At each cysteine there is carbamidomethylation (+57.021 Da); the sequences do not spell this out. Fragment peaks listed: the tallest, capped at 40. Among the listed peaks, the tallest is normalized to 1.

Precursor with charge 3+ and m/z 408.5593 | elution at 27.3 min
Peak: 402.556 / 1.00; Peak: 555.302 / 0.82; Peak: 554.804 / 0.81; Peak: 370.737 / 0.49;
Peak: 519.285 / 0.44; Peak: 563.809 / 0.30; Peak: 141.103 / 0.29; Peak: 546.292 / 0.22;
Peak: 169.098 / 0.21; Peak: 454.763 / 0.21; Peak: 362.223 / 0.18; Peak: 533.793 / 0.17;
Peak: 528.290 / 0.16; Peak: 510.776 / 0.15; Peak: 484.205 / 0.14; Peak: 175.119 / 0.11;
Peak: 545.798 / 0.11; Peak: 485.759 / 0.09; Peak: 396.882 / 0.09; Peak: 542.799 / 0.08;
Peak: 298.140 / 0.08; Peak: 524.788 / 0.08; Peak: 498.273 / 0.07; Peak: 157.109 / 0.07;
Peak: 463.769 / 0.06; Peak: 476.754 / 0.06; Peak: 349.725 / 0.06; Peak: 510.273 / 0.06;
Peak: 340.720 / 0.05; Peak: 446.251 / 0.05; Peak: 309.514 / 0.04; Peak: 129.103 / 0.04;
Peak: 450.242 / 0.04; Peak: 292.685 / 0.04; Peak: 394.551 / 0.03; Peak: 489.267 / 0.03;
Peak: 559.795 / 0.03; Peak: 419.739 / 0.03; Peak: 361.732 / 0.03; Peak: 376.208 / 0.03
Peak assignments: y1 175.119, y6^2 370.737, y8^2 463.769, y8^3 309.514, y9^2 528.290, y10^2 563.809, y10^3 376.208, b2 169.098, b3 298.140, b5 484.205, y1-18 157.109, y6-17^2 362.223, y7-17^2 419.739, y8-18^2 454.763, y9-18^2 519.285, y10-18^2 554.804, a2 141.103, p-18^3 402.556, y10-18^2 13C 555.302
Suggested sequence: PAEADGRRPVR - 98%
PTMs: none; Molecular formula: C50H86N20O16; Mass error: +2.5 ppm; Matched intensity: 78%; Backbone bonds with an ion: 5 of 10; From protein: Interleukin-31 receptor subunit alpha (IL31RA, Q8NI17); Taxon: Homo sapiens; Precursor neutral mass: 1222.656 Da

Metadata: Material from Homo sapiens was analysed. Enzymatic digestion was performed using trypsin. Tandem mass spectra were obtained by HCD.